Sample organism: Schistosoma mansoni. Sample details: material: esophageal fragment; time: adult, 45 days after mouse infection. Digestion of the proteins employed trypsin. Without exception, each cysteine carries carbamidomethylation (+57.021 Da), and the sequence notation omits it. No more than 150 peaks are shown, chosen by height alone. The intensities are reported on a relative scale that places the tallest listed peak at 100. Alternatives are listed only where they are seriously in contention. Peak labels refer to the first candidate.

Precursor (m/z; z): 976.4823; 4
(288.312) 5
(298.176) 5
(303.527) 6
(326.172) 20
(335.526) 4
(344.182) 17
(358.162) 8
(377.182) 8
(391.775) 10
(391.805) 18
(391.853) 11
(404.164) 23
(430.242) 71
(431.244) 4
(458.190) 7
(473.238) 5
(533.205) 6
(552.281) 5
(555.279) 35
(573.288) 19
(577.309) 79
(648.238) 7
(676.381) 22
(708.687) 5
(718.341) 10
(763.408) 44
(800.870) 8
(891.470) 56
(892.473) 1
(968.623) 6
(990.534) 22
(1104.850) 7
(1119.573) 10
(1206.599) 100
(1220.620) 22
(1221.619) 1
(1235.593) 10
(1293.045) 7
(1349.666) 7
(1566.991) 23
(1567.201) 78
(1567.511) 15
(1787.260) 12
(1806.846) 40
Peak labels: 430.242 y4, 577.309 y5 +F, 676.381 y6 +V, 763.408 y7 +S, 891.470 y8 +Q, 990.534 y9 +V, 1119.573 y10 +E, 1220.620 y11 +T, 1349.666 y12 +E, 1806.846 y17, 344.182 b3 +(+42.01)-SLT, 573.288 b5 +QT, 1235.593 b11, 326.172 b3-H2O, 555.279 b5-H2O, 718.341 b6-H2O, 298.176 LPS internal, 377.182 VYN internal, 458.190 PSSAD internal, 431.244 y4 isotope, 892.473 y8 isotope, 1221.619 y11 isotope
Possible identities:
- (+42.01)-SLTQTYQSGQVTSLAVYNLPSSADETEVQSVFPSAR	0.90
Formula: C169H264N44O62
Error: +3.7 ppm
Neutral mass: 3901.900 Da
Order not shown by the fragments: S1-T3, Q4-T5, Y6-V11, T12-L19, P20-D24, P33-R36